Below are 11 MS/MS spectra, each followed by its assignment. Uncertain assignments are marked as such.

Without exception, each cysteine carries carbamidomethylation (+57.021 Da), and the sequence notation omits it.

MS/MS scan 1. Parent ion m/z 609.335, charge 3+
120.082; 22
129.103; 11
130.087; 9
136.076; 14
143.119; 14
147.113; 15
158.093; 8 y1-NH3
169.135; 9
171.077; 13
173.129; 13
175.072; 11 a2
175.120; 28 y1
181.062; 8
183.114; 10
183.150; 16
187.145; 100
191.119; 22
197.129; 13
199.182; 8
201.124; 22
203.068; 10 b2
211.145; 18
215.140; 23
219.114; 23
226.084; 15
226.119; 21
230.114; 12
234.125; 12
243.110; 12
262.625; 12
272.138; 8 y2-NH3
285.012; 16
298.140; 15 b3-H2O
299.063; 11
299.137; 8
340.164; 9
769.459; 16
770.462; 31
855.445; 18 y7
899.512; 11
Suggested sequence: DSLSTQIIIPQNQVNR - low

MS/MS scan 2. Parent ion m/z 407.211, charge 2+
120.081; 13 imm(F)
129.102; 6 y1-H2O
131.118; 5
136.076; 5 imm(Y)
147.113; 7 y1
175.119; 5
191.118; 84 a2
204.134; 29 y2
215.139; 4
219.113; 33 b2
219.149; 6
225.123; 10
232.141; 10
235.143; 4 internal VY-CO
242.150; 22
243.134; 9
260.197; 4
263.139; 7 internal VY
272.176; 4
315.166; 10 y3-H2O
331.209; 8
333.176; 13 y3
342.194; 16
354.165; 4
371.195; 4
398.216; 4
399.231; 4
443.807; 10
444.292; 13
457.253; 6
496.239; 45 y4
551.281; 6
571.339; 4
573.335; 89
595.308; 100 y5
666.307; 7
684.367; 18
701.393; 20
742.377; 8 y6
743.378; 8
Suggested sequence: AFVYEGK - very high
Matched intensity: 55%; Bond coverage: 6 of 6; Protein's organism: Mytilus galloprovincialis

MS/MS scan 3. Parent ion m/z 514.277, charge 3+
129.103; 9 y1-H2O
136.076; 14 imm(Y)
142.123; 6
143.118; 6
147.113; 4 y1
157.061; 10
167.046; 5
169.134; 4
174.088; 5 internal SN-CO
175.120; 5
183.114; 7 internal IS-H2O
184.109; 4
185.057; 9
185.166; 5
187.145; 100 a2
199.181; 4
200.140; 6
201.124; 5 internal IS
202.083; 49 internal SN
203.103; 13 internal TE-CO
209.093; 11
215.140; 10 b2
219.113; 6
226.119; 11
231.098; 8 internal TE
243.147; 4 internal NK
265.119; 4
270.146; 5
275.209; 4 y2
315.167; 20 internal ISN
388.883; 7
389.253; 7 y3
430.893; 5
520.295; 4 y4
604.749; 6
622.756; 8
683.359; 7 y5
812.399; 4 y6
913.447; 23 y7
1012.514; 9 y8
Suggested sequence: TISNLVTEYMNKK - very high
Matched intensity: 71%; Bond coverage: 9 of 12

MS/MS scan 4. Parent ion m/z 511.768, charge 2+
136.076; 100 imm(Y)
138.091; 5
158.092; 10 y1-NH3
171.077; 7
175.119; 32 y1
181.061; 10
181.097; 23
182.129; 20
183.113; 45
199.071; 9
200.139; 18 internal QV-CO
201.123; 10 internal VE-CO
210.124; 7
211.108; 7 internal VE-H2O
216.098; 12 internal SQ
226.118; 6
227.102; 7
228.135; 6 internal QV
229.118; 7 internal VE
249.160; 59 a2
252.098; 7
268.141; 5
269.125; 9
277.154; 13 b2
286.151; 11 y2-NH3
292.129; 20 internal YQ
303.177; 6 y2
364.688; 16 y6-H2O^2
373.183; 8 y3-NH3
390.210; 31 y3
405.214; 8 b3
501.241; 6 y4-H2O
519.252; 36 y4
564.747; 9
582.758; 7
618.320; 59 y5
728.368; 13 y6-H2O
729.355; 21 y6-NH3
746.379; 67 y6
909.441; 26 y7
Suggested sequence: IYQVESQR - very high
Matched intensity: 77%; Bond coverage: 7 of 7; Protein's organism: Mytilus galloprovincialis

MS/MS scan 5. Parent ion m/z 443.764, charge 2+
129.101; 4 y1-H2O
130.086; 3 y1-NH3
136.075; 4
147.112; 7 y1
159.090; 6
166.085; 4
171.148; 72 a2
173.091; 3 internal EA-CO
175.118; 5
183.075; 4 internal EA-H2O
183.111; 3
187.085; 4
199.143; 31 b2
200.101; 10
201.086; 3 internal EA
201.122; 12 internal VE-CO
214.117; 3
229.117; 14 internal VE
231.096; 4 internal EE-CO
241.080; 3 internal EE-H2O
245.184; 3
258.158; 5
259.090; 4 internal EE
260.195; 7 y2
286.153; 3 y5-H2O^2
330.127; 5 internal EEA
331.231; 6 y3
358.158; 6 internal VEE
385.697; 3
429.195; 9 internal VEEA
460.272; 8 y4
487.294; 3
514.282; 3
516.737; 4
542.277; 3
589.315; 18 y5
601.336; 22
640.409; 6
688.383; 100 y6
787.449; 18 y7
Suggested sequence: VVVEEALK - very high
Matched intensity: 79%; Bond coverage: 7 of 7; Protein's organism: Mytilus galloprovincialis

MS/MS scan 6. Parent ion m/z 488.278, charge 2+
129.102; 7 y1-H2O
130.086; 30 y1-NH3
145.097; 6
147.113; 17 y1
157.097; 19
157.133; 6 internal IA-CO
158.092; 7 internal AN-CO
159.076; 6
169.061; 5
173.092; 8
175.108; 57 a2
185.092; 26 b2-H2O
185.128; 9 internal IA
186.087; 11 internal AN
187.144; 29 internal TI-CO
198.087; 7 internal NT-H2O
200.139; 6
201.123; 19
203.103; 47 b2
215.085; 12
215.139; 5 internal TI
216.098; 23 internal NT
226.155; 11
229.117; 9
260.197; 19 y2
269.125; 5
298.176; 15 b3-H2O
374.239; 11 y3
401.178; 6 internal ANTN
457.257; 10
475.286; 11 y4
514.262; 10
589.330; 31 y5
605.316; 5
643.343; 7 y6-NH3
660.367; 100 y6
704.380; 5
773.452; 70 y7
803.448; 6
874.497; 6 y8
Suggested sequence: TTIANTNLK - very high
Matched intensity: 79%; Bond coverage: 8 of 8; Protein's organism: Mytilus galloprovincialis

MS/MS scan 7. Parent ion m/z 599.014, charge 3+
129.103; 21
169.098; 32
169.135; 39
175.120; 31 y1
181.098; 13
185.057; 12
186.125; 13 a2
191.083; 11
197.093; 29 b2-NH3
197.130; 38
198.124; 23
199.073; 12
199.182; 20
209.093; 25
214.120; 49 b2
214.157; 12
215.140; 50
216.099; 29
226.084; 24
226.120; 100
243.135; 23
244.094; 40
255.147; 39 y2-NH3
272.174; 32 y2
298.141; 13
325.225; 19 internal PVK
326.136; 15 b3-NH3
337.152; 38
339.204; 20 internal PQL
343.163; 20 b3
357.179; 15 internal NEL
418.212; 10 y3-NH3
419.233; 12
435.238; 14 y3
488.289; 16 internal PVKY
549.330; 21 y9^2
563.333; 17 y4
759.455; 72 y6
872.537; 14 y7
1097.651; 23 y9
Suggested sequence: VNELIEPQLPVKYPR - very high
Matched intensity: 45%; Bond coverage: 9 of 14

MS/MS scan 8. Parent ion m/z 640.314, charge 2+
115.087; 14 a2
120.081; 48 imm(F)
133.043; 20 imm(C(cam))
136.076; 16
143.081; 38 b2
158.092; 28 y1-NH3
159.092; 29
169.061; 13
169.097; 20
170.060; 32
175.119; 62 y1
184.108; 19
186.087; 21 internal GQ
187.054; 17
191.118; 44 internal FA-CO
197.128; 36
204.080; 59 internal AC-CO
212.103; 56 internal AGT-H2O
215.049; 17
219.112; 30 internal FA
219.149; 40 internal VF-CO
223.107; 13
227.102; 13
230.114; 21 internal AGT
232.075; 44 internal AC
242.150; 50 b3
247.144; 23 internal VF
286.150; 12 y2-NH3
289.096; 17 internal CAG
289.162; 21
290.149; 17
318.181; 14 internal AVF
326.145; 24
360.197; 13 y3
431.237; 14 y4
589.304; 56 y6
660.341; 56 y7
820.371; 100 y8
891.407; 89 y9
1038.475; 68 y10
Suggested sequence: AAVFACAGTAGQR - very high
Matched intensity: 78%; Bond coverage: 9 of 12

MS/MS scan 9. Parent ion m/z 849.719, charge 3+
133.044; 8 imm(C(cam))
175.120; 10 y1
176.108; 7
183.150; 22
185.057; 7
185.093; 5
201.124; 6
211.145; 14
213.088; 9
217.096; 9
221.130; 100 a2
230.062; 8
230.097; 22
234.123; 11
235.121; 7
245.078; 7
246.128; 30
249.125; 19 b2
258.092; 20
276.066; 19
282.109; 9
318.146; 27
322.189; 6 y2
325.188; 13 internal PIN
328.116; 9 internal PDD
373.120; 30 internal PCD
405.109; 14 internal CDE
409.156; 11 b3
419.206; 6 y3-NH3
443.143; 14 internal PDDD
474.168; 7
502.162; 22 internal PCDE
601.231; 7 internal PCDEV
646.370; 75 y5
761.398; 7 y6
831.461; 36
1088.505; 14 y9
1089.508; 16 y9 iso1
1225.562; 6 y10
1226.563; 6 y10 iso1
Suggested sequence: TFCLPCDEVSIHPDDDPINFR - high
Matched intensity: 58%; Bond coverage: 8 of 20

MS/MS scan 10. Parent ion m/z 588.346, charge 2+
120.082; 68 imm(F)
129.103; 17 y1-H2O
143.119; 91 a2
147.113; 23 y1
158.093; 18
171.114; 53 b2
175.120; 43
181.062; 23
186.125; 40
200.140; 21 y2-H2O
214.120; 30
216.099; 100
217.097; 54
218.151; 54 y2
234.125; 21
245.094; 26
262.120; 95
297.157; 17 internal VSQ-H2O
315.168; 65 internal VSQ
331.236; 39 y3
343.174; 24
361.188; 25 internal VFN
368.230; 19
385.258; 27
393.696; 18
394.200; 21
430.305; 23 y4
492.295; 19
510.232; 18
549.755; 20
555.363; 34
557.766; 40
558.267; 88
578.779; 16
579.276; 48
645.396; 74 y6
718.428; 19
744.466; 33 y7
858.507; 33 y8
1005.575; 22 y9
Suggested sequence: AVFNVSQVIAK - very high
Matched intensity: 43%; Bond coverage: 8 of 10; Protein's organism: Mytilus galloprovincialis

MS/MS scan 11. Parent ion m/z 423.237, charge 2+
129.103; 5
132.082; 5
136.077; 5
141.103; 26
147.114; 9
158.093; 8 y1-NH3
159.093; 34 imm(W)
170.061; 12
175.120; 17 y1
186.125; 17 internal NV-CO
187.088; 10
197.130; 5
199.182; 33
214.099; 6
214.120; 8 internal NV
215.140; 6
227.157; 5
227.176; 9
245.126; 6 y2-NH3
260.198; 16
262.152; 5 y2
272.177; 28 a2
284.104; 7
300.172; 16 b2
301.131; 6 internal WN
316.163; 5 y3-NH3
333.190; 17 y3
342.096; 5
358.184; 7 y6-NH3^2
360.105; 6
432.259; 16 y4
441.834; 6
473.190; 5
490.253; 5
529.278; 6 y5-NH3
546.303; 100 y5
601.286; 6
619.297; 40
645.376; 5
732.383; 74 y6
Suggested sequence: IWNVASR - very high
Matched intensity: 61%; Bond coverage: 6 of 6; Protein's organism: Mytilus galloprovincialis

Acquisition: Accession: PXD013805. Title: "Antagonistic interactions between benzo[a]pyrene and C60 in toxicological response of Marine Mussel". Sample origin: Mytilus galloprovincialis. Sample details: material: digestive gland. Digest: trypsin. Instrument used: LTQ Orbitrap Velos.